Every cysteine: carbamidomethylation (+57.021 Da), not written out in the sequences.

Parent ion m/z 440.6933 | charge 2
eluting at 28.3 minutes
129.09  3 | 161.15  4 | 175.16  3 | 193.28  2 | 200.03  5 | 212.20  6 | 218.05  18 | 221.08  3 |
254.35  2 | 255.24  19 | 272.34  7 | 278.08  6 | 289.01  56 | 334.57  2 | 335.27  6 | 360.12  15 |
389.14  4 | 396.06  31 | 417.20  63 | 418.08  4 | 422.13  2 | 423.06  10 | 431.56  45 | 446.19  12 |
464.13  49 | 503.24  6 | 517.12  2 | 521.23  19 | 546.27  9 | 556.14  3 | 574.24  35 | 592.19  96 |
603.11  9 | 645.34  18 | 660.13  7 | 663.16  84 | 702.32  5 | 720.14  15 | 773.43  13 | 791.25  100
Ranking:
#1 GYGGEGAAGAA	99%
PTMs: none
Share of listed intensity explained: 88%
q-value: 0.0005
Observed mass: 879.372 Da
Cleavage: one end was not made by the enzyme
Assigned peaks:
b10 791.25
b7 592.19
b8 663.16
y6 417.20
y4 289.01
b5 464.13
p-H2O++ 431.56
b7-H2O 574.24
b6 521.23
y3 218.05
b8-H2O 645.34
y5 360.12
b9 720.14
b10-H2O 773.43
b5-H2O 446.19
y8 603.11
y7 546.27
y9 660.13
b6-H2O 503.24
b3 278.08
b4 335.27
b9-H2O 702.32
y3-H2O 200.03
y6 isotope 418.08
y2 161.15
b2 221.08

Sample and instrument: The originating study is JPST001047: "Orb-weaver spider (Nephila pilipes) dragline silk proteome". The sample was prepared from Nephila pilipes. The sample: material: dragline silk. Enzyme: trypsin. Instrument | LTQ Orbitrap. Fragments were measured at unit resolution, so match them within 0.5 m/z.